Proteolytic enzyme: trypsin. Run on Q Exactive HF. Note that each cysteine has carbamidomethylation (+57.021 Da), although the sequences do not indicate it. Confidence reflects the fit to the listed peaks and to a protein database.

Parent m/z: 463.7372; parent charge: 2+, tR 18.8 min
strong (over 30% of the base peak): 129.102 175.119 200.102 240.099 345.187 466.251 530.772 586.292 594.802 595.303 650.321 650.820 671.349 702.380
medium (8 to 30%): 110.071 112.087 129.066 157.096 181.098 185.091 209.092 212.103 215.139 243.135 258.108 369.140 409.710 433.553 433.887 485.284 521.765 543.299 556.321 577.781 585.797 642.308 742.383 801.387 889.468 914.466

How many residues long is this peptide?
Residues: 10.

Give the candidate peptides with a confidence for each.
1. SPADAGPVGR (0.99)

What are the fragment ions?
112.09 (imm R-17), 157.10 (a2), 175.12 (y1), 185.09 (b2), 485.28 (y5), 556.32 (y6), 671.35 (y7), 742.38 (y8)

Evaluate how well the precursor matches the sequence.
We calculate m/z 463.7381, so the error is -2.0 ppm.

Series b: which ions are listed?
b2.

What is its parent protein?
Reelin (RELN, P78509), residues 2685 to 2694.

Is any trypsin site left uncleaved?
There are none.